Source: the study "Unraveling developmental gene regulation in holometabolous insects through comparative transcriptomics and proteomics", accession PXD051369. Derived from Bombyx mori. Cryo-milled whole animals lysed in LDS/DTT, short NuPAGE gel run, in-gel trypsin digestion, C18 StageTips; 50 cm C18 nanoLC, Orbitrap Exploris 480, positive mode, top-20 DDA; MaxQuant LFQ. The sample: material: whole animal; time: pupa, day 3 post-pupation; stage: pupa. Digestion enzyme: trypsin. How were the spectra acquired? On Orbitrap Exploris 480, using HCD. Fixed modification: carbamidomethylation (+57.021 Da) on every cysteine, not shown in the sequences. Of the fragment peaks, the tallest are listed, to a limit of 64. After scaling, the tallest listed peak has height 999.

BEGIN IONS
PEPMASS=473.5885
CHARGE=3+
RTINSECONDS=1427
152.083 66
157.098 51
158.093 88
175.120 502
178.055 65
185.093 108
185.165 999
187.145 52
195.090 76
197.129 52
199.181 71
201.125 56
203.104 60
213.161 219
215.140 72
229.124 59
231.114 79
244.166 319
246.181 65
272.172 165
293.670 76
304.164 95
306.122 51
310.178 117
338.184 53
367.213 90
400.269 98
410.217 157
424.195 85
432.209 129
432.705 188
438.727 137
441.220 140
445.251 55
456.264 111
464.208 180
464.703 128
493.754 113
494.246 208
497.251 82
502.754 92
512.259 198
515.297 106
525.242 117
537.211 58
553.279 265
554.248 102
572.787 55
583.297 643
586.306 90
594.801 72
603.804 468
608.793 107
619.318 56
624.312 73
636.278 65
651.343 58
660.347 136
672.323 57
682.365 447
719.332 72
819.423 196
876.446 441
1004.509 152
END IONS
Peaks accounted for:
158.093 → y1-NH3
175.120 → y1
185.093 → internal-TT-H2O
185.165 → a2
187.145 → internal-LT-CO
195.090 → internal-GH
197.129 → internal-LT-H2O
203.104 → internal-TT
213.161 → b2
215.140 → internal-LT
304.164 → y2
410.217 → y7++
424.195 → y3-NH3
438.727 → y8++
441.220 → y3
445.251 → b9-H2O++
493.754 → y9-H2O++
494.246 → y4-H2O
502.754 → y9++
512.259 → y4
553.279 → y10++
583.297 → y5
594.801 → y11-H2O++
603.804 → y11++
651.343 → y12-H2O++
660.347 → y12++
682.365 → y6
819.423 → y7
876.446 → y8
1004.509 → y9
Best candidate: VLTTQGHVAAHER
Estimated probability: 0.99
Chemical formula: C60H99N21O19
Calculated monoisotopic mass: 1417.7426 Da
Error: +0.7 ppm
Intensity explained: 66%
Backbone bonds with an ion: 12 of 12
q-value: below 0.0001
Order not fixed by the main ion series: none